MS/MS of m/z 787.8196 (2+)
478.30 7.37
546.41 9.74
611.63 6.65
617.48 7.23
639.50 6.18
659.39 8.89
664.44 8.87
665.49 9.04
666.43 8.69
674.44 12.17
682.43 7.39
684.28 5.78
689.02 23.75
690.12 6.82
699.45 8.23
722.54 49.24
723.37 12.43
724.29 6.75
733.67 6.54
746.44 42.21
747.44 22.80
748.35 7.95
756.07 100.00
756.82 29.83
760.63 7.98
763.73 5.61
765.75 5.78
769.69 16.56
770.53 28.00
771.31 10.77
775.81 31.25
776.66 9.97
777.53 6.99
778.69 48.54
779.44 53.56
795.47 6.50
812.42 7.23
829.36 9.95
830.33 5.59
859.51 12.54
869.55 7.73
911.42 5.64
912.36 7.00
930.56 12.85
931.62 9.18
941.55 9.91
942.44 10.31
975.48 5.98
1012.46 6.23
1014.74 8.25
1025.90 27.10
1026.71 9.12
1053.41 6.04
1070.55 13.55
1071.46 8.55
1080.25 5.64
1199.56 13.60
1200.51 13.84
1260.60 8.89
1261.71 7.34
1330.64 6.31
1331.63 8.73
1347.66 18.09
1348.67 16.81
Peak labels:
- y11(2+), 722.54
- p-18(2+), 778.69
- y9, 1199.56
- y8, 1070.55
- y7, 941.55
- y5, 664.44
- y8 isotope, 1071.46
- y4, 478.30
- y8-17, 1053.41
- b8-17, 1080.25
- b7, 911.42
Ranking:
1. MPM[Oxidation]EENYWEAMK, probability 55%
2. M[Oxidation]PMEENYWEAMK, probability 40%
These differ only in where the modification sits.
Protein match: Cytosol aminopeptidase domain-containing protein (KP509_25G052500, A0A8T2RS95)
Location: 443-454
Organism: Ceratopteris richardii

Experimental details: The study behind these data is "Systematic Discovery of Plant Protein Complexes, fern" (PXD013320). Sample species: Ceratopteris richardii. Sample conditions: run type: fraction series; material: frond extract; extract: native extract, size exclusion chromatography. enzyme=trypsin. The spectra were recorded on Orbitrap Fusion. Fragment m/z values are accurate only to about 0.5.